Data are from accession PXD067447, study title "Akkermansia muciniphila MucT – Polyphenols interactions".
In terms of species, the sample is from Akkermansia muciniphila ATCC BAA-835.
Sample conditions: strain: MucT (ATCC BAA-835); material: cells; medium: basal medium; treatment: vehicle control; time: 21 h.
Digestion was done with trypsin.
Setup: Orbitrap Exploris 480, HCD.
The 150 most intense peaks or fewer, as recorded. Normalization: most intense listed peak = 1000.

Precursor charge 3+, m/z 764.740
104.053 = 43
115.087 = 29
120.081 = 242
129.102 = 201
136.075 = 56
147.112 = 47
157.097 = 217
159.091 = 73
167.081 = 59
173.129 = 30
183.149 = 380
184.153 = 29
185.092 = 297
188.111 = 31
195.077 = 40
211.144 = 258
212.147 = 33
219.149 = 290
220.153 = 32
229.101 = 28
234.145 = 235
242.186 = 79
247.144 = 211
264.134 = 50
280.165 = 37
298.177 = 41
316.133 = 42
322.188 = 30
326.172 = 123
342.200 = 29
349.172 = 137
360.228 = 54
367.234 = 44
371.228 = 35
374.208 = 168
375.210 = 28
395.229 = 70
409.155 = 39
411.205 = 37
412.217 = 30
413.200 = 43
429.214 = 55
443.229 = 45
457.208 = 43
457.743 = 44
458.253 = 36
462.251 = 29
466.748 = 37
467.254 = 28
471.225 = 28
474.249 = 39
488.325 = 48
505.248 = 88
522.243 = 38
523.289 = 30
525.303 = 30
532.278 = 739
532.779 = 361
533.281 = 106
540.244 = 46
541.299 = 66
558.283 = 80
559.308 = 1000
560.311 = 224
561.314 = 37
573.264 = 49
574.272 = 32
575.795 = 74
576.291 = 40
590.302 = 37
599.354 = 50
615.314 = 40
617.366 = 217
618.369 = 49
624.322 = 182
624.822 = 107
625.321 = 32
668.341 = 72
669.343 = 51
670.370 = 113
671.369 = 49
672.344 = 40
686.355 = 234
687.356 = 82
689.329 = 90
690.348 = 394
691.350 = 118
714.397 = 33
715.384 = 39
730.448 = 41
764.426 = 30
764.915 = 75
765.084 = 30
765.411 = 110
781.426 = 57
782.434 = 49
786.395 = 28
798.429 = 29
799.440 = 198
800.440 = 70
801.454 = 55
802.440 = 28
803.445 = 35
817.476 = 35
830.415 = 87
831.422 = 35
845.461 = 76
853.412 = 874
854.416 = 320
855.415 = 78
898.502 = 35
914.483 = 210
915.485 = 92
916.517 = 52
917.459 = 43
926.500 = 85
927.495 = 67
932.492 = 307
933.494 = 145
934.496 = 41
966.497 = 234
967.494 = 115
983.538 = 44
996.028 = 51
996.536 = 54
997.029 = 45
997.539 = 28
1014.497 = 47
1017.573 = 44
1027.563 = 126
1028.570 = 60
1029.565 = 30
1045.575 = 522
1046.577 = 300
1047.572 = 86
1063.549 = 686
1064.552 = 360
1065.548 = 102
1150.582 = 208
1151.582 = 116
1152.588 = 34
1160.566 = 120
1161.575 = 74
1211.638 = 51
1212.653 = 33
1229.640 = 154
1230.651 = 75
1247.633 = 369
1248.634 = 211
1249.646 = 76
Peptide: FVLKEPMSLPSPIYMPIDSK
Probability: 0.99
Calculated monoisotopic mass: 2291.1945 Da | Bond coverage: 17 of 19 | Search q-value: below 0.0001 | From protein: Uncharacterized protein (Amuc_0174, B2ULX4) | Location: 73-92 | Protein's organism: Akkermansia muciniphila
Fragment assignments:
ion	m/z
y1	147.112
y2	234.145
y3	349.172
y4	462.251
y5	559.308
y6	690.348
y7	853.412
y8	966.497
y9	1063.549
y9++	532.278
y10	1150.582
y10++	575.795
y11	1247.633
y11++	624.322
b2	247.144
b3	360.228
b4	488.325
b5	617.366
b7	845.461
b8	932.492
b8++	466.748
b9	1045.575
b9++	523.289
y1-H2O	129.102
y5-H2O	541.299
y6-H2O	672.344
y11-H2O++	615.314
b5-H2O	599.354
b8-H2O	914.483
b8-H2O++	457.743
b9-H2O	1027.563
b11-H2O	1211.638
a2	219.149
a9	1017.573
internal-PS-CO	157.097
internal-PS-H2O	167.081
internal-LP-CO	183.149
internal-PS	185.092
internal-LP	211.144
internal-PM	229.101
internal-LK	242.186
internal-SLP-H2O	280.165
internal-SLP	298.177
internal-PMS	316.133
internal-PID	326.172
internal-LKE	371.228
internal-PIY	374.208
internal-LPSP	395.229
internal-PIDS	413.200
internal-PMSL	429.214
internal-PIYM	505.248
internal-PSPIYM	689.329
internal-PIYMPI	715.384
imm M	104.053
imm F	120.081
imm Y	136.075
internal-LP-CO isotope	184.153
internal-LP isotope	212.147
a2 isotope	220.153
internal-PIY isotope	375.210
b8++ isotope	467.254
y9++ isotope	532.779
y9++ 2nd isotope	533.281
y5 isotope	560.311
y5 2nd isotope	561.314
y10++ isotope	576.291
b5 isotope	618.369
y11++ isotope	624.822
y11++ 2nd isotope	625.321
y6 isotope	691.350
y7 isotope	854.416
y7 2nd isotope	855.415
b8-H2O isotope	915.485
b8 isotope	933.494
b8 2nd isotope	934.496
y8 isotope	967.494
b9-H2O isotope	1028.570
b9-H2O 2nd isotope	1029.565
b9 isotope	1046.577
b9 2nd isotope	1047.572
y9 isotope	1064.552
y9 2nd isotope	1065.548
y10 isotope	1151.582
y10 2nd isotope	1152.588
y11 isotope	1248.634
y11 2nd isotope	1249.646